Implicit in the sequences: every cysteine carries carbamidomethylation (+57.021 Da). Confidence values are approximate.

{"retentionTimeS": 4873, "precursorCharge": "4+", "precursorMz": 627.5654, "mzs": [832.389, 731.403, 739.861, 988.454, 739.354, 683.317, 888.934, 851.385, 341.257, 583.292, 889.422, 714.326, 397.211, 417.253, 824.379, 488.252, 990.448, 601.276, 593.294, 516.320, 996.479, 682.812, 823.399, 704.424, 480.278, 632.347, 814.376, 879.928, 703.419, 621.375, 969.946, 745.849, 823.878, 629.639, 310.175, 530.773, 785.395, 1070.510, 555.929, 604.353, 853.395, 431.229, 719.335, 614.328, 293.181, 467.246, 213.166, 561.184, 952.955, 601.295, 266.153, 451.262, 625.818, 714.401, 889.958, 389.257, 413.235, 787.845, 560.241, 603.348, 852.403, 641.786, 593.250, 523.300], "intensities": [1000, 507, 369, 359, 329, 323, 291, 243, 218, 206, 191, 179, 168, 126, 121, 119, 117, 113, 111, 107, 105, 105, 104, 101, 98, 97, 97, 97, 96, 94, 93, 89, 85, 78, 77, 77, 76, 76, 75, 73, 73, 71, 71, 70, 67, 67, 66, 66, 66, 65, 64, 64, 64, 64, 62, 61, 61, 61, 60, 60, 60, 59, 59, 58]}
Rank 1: VLGVFSQIGELYNVHHMWSYK, probability 99%
Elemental formula: C118H171N29O30S | Calculated mass: 2506.2467 Da | Mass error: -5.7 ppm | Intensity explained: 54% | Bonds covered: 13 of 20 | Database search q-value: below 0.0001 | Observed mass: 2506.232 Da | Stretches of unproven order: V1-F5, G9-E10, N13-V14, Y20-K21
Annotated peaks: y(2) 310.175 | y(3) 397.211 | b(5) 516.320 | y(4) 583.292 | y(9)^2 601.276 | b(6) 603.348 | y(10)^2 682.812 | y(5) 714.326 | b(7) 731.403 | y(11)^2 739.354 | y(11)^2+i 739.861 | y(13)-NH3^2 823.878 | y(13)-NH3^2+i 824.379 | y(13)^2 832.389 | y(6) 851.385 | y(14)-H2O^2 879.928 | y(14)^2 888.934 | y(15)^2 952.955 | y(7) 988.454 | y(16)^2 996.479

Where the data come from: The sample material stems from Adineta vaga. Recorded for this sample: material: whole animal soluble protein extract. Enzyme used for proteolysis: trypsin. Spectra from timsTOF Pro.